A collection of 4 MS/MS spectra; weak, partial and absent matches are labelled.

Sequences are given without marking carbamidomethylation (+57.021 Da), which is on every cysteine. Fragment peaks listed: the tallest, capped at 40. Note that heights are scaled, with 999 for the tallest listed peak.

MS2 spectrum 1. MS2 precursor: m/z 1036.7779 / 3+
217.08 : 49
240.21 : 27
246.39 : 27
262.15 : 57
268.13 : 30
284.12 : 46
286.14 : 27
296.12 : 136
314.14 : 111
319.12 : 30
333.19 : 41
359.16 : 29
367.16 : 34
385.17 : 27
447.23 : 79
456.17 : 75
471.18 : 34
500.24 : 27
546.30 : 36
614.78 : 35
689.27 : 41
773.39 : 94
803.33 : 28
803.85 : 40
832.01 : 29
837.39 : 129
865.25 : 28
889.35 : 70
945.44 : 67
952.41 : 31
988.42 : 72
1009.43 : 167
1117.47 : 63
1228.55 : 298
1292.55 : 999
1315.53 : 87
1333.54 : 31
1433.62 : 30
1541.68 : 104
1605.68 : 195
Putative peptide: SDGTQEAAEVESEVAPSEPGEGDGSM[Oxidation]VNASR [90%]
Calculated monoisotopic mass: 3107.3109 Da
Peak identities:
217.08 : 49 internal ES
240.21 : 27 ?
246.39 : 27 ?
262.15 : 57 y2
268.13 : 30 ?
284.12 : 46 internal EPG
286.14 : 27 ?
296.12 : 136 internal PSE-H2O
314.14 : 111 internal PSE
319.12 : 30 ?
333.19 : 41 y3
359.16 : 29 internal TQE
367.16 : 34 ?
385.17 : 27 internal APSE
447.23 : 79 y4
456.17 : 75 internal PGEGD
471.18 : 34 b5-H2O
500.24 : 27 ?
546.30 : 36 y5
614.78 : 35 ?
689.27 : 41 b7
773.39 : 94 y8-CH4SO
803.33 : 28 y16 2+
803.85 : 40 ?
832.01 : 29 ?
837.39 : 129 y8
865.25 : 28 ?
889.35 : 70 b9
945.44 : 67 y10-CH4SO
952.41 : 31 y9
988.42 : 72 b10
1009.43 : 167 y10
1117.47 : 63 b11
1228.55 : 298 y13-CH4SO
1292.55 : 999 y13
1315.53 : 87 b13-H2O
1333.54 : 31 b13
1433.62 : 30 ?
1541.68 : 104 y16-CH4SO
1605.68 : 195 y16

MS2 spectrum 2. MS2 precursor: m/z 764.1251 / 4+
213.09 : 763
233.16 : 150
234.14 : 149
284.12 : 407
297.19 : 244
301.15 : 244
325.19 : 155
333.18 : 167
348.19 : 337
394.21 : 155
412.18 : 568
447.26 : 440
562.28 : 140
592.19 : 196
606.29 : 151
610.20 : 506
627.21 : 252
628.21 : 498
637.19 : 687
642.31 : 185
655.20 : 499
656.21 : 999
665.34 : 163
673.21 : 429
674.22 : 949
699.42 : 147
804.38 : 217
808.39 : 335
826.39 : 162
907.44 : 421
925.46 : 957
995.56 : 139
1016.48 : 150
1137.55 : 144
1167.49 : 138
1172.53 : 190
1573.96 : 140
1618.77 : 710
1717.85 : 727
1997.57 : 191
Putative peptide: GPGLSTEPSVPDAQVSTRPSQSAGNADVNSK [90%]
Calculated monoisotopic mass: 3052.4697 Da
Peak identities:
213.09 : 763 ?
233.16 : 150 ?
234.14 : 149 y2
284.12 : 407 internal PDA
297.19 : 244 a4
301.15 : 244 internal VNS
325.19 : 155 b4
333.18 : 167 ?
348.19 : 337 y3
394.21 : 155 b5-H2O
412.18 : 568 internal PDAQ
447.26 : 440 y4
562.28 : 140 y5
592.19 : 196 ?
606.29 : 151 ?
610.20 : 506 ?
627.21 : 252 ?
628.21 : 498 ?
637.19 : 687 ?
642.31 : 185 b7
655.20 : 499 ?
656.21 : 999 ?
665.34 : 163 ?
673.21 : 429 ?
674.22 : 949 ?
699.42 : 147 ?
804.38 : 217 y8
808.39 : 335 b9-H2O
826.39 : 162 b9
907.44 : 421 b10-H2O
925.46 : 957 b10
995.56 : 139 ?
1016.48 : 150 y20 2+
1137.55 : 144 b12
1167.49 : 138 ?
1172.53 : 190 ?
1573.96 : 140 ?
1618.77 : 710 y16
1717.85 : 727 y17
1997.57 : 191 ?

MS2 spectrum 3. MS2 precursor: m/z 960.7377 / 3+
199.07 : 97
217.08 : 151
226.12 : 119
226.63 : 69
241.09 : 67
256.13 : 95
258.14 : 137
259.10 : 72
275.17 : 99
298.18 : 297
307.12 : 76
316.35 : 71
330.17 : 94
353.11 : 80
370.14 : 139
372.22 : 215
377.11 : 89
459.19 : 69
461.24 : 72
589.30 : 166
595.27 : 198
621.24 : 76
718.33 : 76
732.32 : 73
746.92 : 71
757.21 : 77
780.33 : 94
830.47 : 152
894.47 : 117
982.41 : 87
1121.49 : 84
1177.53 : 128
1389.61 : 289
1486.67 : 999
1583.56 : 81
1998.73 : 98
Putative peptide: GNSELSEAENM[Oxidation]DTPPDDESKEGAGEQK [90%]
Calculated monoisotopic mass: 2879.1887 Da
Peak identities:
199.07 : 97 internal SE-H2O
217.08 : 151 internal SE
226.12 : 119 ?
226.63 : 69 ?
241.09 : 67 b3-H2O
256.13 : 95 ?
258.14 : 137 y2-NH3
259.10 : 72 b3
275.17 : 99 y2
298.18 : 297 ?
307.12 : 76 ?
316.35 : 71 ?
330.17 : 94 internal SEL
353.11 : 80 ?
370.14 : 139 b4-H2O
372.22 : 215 ?
377.11 : 89 internal NM[Oxidation]D
459.19 : 69 ?
461.24 : 72 y4
589.30 : 166 y6
595.27 : 198 ?
621.24 : 76 ?
718.33 : 76 y7
732.32 : 73 ?
746.92 : 71 ?
757.21 : 77 ?
780.33 : 94 ?
830.47 : 152 ?
894.47 : 117 ?
982.41 : 87 y18 2+
1121.49 : 84 ?
1177.53 : 128 y11
1389.61 : 289 y13
1486.67 : 999 y14
1583.56 : 81 ?
1998.73 : 98 ?

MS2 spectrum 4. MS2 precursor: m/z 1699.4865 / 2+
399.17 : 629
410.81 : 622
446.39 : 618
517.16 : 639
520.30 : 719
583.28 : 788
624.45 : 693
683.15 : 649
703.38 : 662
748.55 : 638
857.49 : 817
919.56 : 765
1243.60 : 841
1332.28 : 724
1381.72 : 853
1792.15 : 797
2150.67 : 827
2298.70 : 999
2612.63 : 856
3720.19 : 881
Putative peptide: no peptide assigned

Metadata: Pull-down study testing whether FILIP1 and other myotube proteins bind differently to two filamin C (FLNc) fragments. His-tagged FLNc domains 1-3 and domains 18-21 on Ni-NTA beads were used as bait in lysates of differentiated mouse C2 myotubes, with empty beads as control; one gel band per lane was analysed. Sample details: organism: Mus musculus; strain: C2 myotubes; material: myotube lysate pull-down eluate (gel band). Proteolytic enzyme: trypsin. Note that the instrument was Q Exactive. Charge deconvolution was applied to those fragments whose charge was readable.